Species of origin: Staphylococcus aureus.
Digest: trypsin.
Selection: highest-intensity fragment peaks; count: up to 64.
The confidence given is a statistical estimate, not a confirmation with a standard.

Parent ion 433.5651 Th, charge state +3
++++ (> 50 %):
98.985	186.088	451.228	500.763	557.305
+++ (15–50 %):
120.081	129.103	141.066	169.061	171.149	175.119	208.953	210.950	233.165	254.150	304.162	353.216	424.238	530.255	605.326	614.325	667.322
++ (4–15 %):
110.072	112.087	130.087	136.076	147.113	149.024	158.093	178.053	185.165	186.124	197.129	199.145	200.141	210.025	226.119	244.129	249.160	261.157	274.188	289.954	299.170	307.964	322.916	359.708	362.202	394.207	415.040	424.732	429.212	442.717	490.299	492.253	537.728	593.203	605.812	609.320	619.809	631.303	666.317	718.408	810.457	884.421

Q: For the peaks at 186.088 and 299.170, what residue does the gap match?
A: Subtraction gives 113.082, which matches the residue mass of leucine or isoleucine (L/I) (113.084).

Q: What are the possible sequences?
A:
#1 ANLVNRTPEER [0.99]

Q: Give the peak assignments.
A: 112.09 is R-NH3 immonium, 158.09 is a2, 169.06 is b2-NH3, 175.12 is y1, 186.09 is b2, 299.17 is b3, 304.16 is y2, 394.21 is y6++, 442.72 is y7-NH3++, 451.23 is y7++, 492.25 is y8-NH3++, 500.76 is y8++, 530.26 is y4, 557.31 is y9++, 605.33 is y10-H2O++, 605.81 is y10-NH3++, 614.33 is y10++, 631.30 is y5, 884.42 is y7-NH3

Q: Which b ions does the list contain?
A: b2 and b3.

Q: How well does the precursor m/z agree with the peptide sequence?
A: The error is -0.3 ppm, given a calculated m/z of 433.5652.

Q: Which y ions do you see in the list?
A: y1, y2, y4, y5, y6, y7, y8, y9 and y10.